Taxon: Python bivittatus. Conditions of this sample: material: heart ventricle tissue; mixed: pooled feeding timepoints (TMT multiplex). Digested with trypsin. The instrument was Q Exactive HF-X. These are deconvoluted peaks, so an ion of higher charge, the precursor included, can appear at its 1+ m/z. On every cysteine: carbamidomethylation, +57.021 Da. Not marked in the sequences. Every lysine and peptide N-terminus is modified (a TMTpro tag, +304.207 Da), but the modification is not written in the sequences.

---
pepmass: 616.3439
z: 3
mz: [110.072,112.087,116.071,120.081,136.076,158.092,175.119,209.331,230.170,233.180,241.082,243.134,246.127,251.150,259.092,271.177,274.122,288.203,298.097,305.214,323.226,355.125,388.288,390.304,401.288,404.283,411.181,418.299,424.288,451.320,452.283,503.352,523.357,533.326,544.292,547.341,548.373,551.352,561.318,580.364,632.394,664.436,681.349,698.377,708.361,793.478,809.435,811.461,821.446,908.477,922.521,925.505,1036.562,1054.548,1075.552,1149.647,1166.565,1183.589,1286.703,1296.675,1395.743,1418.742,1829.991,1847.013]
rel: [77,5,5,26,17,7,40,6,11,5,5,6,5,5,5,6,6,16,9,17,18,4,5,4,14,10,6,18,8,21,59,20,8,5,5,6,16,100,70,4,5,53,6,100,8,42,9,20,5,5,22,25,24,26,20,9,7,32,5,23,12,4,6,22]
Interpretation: FVIEENLHCIIR
Est. probability: 99%
Also possible: none in contention
Formula: C77[13C]7H136N20[15N]2O22S
Error: +0.2 ppm
Explained intensity: 80%
Backbone bonds with an ion: 11 of 11
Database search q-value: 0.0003
From protein: Nuclear cap-binding protein subunit 1-like isoform X1 (LOC103062610, A0A9F2RF59)
Position in protein: 10-21
Species: Python bivittatus
Precursor neutral mass: 1846.010 Da
Labelled peaks:
m/z 110.072: imm(H)
m/z 112.087: imm(R-NH3)
m/z 120.081: imm(F)
m/z 158.092: y1-NH3
m/z 175.119: y1
m/z 241.082: int EE-H2O
m/z 243.134: int IE
m/z 246.127: int CI-CO
m/z 251.150: int LH
m/z 259.092: int EE
m/z 271.177: y2-NH3
m/z 274.122: int CI
m/z 288.203: y2
m/z 298.097: int HC
m/z 305.214: intact tag
m/z 401.288: y3
m/z 411.181: int LHC
m/z 424.288: a1
m/z 452.283: b1
m/z 523.357: a2
m/z 544.292: y4-NH3
m/z 551.352: b2
m/z 561.318: y4
m/z 664.436: b3
m/z 681.349: y5-NH3
m/z 698.377: y5
m/z 793.478: b4
m/z 811.461: y6
m/z 908.477: y7-NH3
m/z 922.521: b5
m/z 925.505: y7
m/z 1036.562: b6
m/z 1054.548: y8
m/z 1149.647: b7
m/z 1166.565: y9-NH3
m/z 1183.589: y9
m/z 1286.703: b8
m/z 1296.675: y10
m/z 1395.743: y11
m/z 1847.013: parent